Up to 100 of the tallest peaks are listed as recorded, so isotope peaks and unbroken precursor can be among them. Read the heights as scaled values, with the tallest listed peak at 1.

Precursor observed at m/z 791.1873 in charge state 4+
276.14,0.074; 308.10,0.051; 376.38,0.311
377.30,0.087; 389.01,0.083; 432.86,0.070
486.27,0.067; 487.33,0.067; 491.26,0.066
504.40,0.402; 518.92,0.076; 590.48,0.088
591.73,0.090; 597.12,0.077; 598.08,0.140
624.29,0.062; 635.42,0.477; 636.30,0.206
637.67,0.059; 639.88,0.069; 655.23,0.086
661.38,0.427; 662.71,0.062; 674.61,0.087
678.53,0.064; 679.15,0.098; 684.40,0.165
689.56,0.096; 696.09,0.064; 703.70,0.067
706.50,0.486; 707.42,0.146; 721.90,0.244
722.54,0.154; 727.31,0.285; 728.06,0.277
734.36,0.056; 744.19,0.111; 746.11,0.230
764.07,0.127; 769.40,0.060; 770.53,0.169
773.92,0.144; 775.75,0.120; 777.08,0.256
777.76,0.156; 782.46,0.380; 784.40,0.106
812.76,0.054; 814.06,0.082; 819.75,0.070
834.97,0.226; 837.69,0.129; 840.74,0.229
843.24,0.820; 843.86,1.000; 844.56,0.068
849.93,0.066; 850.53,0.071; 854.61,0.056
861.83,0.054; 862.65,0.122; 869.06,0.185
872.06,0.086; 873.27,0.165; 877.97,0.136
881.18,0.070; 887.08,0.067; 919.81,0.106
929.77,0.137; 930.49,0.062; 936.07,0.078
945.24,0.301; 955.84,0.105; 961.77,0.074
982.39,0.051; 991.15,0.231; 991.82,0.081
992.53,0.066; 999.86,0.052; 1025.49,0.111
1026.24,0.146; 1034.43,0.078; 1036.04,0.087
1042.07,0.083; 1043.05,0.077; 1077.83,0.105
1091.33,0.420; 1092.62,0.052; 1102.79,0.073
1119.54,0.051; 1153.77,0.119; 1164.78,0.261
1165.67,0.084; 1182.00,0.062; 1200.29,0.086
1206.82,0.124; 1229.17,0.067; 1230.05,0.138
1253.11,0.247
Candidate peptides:
1. [+229.1629]-AVTGYK[+229.1629]DPYTGQQISLFQAMQK[+229.1629], 99%
Modifications: a TMT 6/10/11-plex tag on the N-terminus, a TMT 6/10/11-plex tag on K6 and a TMT 6/10/11-plex tag on K22
Elemental formula: C135[13C]12H232N31[15N]3O40S
Calculated mass: 3160.7199 Da
Precursor mass error: +0.0 ppm
Intensity explained: 20%
Bond coverage: 6 of 21
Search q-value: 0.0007
Protein match: Plectin (PLEC, Q15149)
Residues: 2910-2931
Observed mass: 3160.720 Da
Peak identities: 376.38 y1 | 377.30 y1 isotope | 504.40 y2 | 635.42 y3 | 636.30 y3 isotope | 706.50 y4 | 707.42 y4 isotope | 991.15 b14²⁺ | 1091.33 b16²⁺ | 1164.78 b17²⁺ or y8-NH3

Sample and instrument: Species: Homo sapiens. Proteins were proteolysed with trypsin. The instrument was Orbitrap Fusion, and the fragmentation method was CID. Expect fragment mass errors of up to 0.5 m/z.